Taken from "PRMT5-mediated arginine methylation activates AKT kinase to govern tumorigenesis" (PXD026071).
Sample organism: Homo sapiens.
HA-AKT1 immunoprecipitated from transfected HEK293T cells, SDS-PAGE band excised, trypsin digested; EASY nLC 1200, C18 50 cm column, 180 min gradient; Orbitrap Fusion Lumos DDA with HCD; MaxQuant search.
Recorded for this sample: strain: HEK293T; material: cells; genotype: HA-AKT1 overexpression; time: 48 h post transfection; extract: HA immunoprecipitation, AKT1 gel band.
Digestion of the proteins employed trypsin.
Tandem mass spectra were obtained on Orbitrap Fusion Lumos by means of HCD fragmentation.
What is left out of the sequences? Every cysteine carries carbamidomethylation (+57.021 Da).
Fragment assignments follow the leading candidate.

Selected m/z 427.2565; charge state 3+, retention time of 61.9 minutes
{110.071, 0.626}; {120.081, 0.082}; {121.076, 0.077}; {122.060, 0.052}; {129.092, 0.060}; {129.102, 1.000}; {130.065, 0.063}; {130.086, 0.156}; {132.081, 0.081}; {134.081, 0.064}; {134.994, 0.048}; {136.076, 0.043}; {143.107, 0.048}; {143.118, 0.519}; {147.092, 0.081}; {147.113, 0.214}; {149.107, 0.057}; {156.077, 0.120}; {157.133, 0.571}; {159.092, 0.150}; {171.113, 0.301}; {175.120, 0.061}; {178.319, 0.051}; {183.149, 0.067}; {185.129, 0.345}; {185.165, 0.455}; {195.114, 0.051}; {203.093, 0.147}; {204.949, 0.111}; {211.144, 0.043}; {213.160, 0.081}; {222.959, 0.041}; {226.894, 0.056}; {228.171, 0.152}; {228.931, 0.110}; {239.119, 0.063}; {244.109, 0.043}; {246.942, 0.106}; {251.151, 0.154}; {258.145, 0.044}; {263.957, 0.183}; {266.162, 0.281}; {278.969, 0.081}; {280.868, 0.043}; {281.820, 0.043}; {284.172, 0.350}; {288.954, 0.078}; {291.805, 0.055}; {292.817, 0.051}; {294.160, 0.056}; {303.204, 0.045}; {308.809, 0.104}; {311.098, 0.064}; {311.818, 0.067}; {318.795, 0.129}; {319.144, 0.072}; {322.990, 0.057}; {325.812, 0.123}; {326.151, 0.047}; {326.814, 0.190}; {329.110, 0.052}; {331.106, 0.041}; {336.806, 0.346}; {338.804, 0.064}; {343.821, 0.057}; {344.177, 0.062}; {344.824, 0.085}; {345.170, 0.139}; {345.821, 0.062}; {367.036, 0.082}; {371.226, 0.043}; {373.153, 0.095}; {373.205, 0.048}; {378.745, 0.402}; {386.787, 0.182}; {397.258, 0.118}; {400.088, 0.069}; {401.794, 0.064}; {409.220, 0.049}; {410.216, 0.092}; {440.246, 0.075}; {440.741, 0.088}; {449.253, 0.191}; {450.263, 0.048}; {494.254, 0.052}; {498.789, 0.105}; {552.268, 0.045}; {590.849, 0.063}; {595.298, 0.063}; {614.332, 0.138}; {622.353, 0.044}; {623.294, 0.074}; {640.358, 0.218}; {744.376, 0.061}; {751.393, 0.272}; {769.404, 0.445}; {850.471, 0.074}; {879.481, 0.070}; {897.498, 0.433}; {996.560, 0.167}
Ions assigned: [(147.113, "y1"), (284.172, "y2"), (397.258, "y3"), (640.358, "y5"), (769.404, "y6"), (897.498, "y7"), (449.253, "y7^2"), (996.560, "y8"), (590.849, "y10^2"), (171.113, "b2"), (498.789, "b9^2"), (129.102, "y1-H2O"), (130.086, "y1-NH3"), (266.162, "y2-H2O"), (751.393, "y6-H2O"), (879.481, "y7-H2O"), (440.246, "y7-H2O^2"), (440.741, "y7-NH3^2"), (143.118, "a2"), (373.153, "EGW internal"), (494.254, "GWLH internal"), (110.071, "H immonium"), (159.092, "W immonium")]
Candidate: VAIVKEGWLHK, 0.99
Mods: none
Formula: C61H98N16O14
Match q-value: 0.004
Protein match: RAC-alpha serine/threonine-protein kinase (AKT1, P31749)
Termini: one end was not made by the enzyme